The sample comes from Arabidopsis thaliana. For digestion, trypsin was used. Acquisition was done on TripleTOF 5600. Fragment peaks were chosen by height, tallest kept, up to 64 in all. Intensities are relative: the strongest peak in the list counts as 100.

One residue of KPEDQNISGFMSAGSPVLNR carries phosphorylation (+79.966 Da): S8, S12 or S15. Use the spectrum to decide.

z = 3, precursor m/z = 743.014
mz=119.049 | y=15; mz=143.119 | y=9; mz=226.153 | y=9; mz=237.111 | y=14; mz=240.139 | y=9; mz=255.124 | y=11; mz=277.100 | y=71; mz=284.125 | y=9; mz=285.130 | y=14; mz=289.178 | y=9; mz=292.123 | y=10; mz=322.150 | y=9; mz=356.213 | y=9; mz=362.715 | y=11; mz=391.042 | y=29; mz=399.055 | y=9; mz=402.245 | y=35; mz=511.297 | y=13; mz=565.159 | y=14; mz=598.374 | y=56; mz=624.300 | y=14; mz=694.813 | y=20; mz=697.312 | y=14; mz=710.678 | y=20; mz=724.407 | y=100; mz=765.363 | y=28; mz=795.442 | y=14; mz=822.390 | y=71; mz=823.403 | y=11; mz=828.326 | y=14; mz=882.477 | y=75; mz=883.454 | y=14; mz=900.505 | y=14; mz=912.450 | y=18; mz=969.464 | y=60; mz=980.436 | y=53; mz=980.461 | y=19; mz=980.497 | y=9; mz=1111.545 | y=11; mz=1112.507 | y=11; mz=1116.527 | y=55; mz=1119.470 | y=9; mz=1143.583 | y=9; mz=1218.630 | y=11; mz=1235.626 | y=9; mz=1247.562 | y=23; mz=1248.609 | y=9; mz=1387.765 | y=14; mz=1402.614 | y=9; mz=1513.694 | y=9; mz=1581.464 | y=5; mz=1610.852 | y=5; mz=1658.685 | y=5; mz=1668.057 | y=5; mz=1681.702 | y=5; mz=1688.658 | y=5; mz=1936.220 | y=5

The site of modification is S15; the peptide is KPEDQNISGFMSAGS(+79.97)PVLNR. The signal assigned to y6 at 765.363 and y7 at 822.390 is compatible with S15 and not with S12. The ion evidence from y7 at 822.390, b9 at 969.464 and b10 at 1116.527 matches a modified S15 and not a modification on S8.

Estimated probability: 99%
Peak assignments:
724.407  y7-H3PO4
882.477  y9-H3PO4
822.390  y7
969.464  b9
598.374  y5
1116.527  b10
402.245  y3
765.363  y6
1247.562  b11
694.813  b13-NH3 2+
980.461  y9
912.450  b8
624.300  b11 2+
697.312  internal PEDQNI
795.442  y8-H3PO4
362.715  y7-H3PO4 2+
226.153  b2
1402.614  y13